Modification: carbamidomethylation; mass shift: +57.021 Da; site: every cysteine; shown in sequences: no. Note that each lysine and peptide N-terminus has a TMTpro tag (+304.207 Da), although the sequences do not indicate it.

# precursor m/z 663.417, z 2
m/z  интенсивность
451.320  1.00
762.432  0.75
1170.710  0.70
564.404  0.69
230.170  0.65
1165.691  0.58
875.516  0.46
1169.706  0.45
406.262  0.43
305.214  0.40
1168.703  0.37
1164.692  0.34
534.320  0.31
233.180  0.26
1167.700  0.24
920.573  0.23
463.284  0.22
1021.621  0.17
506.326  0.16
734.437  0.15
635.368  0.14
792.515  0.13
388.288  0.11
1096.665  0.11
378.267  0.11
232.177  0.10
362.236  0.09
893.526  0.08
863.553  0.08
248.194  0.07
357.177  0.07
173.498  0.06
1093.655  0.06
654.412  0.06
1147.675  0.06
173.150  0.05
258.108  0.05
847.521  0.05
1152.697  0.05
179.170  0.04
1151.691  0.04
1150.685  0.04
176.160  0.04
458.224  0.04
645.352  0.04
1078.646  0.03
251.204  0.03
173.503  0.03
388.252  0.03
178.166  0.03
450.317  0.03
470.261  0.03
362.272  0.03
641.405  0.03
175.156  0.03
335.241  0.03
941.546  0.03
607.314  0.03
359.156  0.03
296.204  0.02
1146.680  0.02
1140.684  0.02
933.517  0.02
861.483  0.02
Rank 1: TGAEVLK, very high
Modifications: only the fixed ones
Elemental formula: C47[13C]14H106N10[15N]4O17
Calculated monoisotopic mass: 1324.8211 Da
Intensity explained: 50%
Bonds covered: 5 of 6
Precursor neutral mass: 1324.819 Da
Residues whose order the peaks leave open: E4-V5
Peak assignments: y1 = 451.320 | y2 = 564.404 | y4 = 792.515 | y5 = 863.553 | y6 = 920.573 | b1 = 406.262 | b2 = 463.284 | b3 = 534.320 | b5 = 762.432 | b6 = 875.516 | y4-NH3++ = 388.252 | b4-H2O = 645.352 | a1 = 378.267 | a3 = 506.326 | a5 = 734.437 | a6 = 847.521 | precursor-H2O++ = 654.412 | int. GAE = 258.108 | int. GAEV = 357.177 | cleaved tag = 305.214

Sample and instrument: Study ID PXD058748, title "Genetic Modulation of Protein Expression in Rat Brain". The analysed material came from Rattus norvegicus. Recorded for this sample: material: whole brain. Cleaved with trypsin. Instrument: Orbitrap Fusion (fragmentation by HCD).